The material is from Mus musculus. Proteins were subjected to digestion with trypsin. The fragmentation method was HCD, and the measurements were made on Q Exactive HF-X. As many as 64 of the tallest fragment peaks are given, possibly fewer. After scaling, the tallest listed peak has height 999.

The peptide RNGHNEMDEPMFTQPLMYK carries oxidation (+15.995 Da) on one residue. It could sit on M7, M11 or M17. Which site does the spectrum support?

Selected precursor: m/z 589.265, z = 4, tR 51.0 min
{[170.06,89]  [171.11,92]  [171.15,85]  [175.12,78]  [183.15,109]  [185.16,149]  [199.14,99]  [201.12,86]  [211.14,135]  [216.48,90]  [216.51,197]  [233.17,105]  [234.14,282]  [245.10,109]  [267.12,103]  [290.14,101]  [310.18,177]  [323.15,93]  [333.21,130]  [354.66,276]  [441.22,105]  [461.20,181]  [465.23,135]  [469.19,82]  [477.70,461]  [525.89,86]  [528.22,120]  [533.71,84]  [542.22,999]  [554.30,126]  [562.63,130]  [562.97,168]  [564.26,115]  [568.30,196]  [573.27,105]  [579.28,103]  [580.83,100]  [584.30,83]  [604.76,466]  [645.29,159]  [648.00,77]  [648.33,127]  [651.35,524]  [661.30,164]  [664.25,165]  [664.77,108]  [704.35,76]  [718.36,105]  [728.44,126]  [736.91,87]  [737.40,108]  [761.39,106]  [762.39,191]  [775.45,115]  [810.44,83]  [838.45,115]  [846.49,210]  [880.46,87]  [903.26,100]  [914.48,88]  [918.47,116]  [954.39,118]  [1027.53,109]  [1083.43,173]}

Result: site M11, RNGHNEMDEPM(ox)FTQPLMYK. Ion(s) b8 2+ at 477.70, b9 2+ at 542.22 and b9 at 1083.43: match for M11, no match for M7. It is M11, and not M17, that fits y4 at 554.30, y5 at 651.35 and y8 at 1027.53.

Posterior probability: 0.99
Fragment assignments: 290.14 b5 2+; 310.18 y2; 354.66 b6 2+; 441.22 y3; 465.23 b4; 469.19 b8-NH3 2+; 477.70 b8 2+; 525.89 b13 3+; 542.22 b9 2+; 554.30 y4; 579.28 b5; 651.35 y5; 762.39 y6-NH3; 880.46 y7; 954.39 b8; 1027.53 y8; 1083.43 b9